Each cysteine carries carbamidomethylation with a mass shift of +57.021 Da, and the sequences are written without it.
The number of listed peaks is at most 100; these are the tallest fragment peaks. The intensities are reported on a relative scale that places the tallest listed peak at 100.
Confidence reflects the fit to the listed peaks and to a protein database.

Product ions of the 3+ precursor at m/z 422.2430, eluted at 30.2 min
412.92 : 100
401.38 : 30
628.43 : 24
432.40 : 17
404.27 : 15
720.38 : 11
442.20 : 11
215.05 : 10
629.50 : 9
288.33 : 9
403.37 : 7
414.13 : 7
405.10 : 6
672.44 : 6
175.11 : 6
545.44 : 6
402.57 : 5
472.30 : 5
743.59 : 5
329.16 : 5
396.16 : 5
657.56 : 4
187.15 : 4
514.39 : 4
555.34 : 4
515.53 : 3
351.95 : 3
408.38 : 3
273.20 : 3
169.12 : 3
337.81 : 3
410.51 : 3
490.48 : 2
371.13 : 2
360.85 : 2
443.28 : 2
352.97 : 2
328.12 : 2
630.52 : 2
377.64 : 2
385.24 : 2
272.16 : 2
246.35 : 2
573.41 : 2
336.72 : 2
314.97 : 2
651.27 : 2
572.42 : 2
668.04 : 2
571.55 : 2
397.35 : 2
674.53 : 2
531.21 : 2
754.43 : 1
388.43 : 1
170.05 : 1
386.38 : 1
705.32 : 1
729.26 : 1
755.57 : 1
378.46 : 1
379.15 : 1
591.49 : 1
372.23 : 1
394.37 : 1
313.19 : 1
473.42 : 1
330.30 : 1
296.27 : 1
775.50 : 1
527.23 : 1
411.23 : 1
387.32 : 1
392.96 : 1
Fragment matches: 273.20 y5^2+; 337.81 y6^2+; 360.85 b6^2+; 432.40 y4; 472.30 b4-H2O; 473.42 b4-H2O 13C; 490.48 b4; 545.44 y5; 720.38 b6
Proposed sequence: KYVVTELGEVK
Estimated probability: 95%
Error: -0.2 ppm
Bonds covered: 4 of 10
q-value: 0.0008
Neutral mass: 1263.707 Da

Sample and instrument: Organism(s): Verticillium longisporum. The sample: strain: Vl43; material: culture supernatant (exoproteome); medium: simulated xylem medium; time: 4 days in test medium after 4 days pre-culture. Digestion was done with trypsin. Instrument: LTQ Orbitrap Velos; fragmentation: CID. The fragment scans are low resolution (about ±0.5 m/z).